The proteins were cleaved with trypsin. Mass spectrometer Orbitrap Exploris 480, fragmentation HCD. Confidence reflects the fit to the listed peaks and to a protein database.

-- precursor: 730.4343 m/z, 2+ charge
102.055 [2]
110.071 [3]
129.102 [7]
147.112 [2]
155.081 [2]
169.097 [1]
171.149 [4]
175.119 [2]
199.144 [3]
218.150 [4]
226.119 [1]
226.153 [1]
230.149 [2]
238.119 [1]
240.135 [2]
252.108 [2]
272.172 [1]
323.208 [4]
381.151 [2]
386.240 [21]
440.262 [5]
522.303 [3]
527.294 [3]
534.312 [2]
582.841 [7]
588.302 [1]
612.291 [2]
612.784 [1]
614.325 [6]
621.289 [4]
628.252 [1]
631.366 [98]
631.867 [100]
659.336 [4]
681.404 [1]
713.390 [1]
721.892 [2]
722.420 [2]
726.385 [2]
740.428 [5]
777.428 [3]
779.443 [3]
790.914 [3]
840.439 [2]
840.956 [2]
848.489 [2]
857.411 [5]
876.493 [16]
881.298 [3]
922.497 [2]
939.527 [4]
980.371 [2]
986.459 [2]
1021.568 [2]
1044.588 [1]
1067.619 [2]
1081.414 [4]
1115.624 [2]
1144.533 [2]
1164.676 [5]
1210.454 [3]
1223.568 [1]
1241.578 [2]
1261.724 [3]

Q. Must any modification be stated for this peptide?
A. No modification to report.

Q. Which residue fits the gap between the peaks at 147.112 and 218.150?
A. The distance between the peaks is 71.038, which fits the residue mass of alanine (A), 71.037.

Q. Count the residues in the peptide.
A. Its length is 16 residues.

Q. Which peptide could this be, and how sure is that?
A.
1) VVPPKGAAPSAVPAAK 99%

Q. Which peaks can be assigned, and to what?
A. 147.112 [y1]; 218.150 [y2]; 386.240 [y4]; 740.428 [y8]; 939.527 [y11]; 1067.619 [y12]; 534.312 [y12++]; 1164.676 [y13]; 582.841 [y13++]; 1261.724 [y14]; 631.366 [y14++]; 199.144 [b2]; 129.102 [y1-H2O]; 722.420 [y8-H2O]; 922.497 [y11-NH3]; 171.149 [a2]; 169.097 [internal-AP]; 226.153 [internal-PK]; 240.135 [internal-AAP]; 323.208 [internal-PPK]; 522.303 [internal-PPKGAA]; 631.867 [y14++ iso1]

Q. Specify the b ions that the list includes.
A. b2.

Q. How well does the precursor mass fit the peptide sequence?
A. Computed m/z 730.4352, giving -1.2 ppm error.